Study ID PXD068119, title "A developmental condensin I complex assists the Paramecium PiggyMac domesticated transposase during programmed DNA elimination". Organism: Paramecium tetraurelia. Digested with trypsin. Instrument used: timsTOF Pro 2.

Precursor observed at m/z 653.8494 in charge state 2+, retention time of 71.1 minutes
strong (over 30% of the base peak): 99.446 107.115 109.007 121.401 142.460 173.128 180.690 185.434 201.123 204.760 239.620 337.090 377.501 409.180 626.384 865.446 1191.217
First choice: SILQLLETM[Oxidation]DK, probability 90%
Chemical formula: C56H99N13O20S
Matched intensity: 28%
Bonds covered: 3 of 10
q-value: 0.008
Precursor neutral mass: 1305.684 Da
Order not fixed by the main ion series: S1-I2, L3-Q4, L5-T8, M9-K11
Explained peaks: 173.13 is a2; 201.12 is b2; 409.18 is y3; 865.45 is y7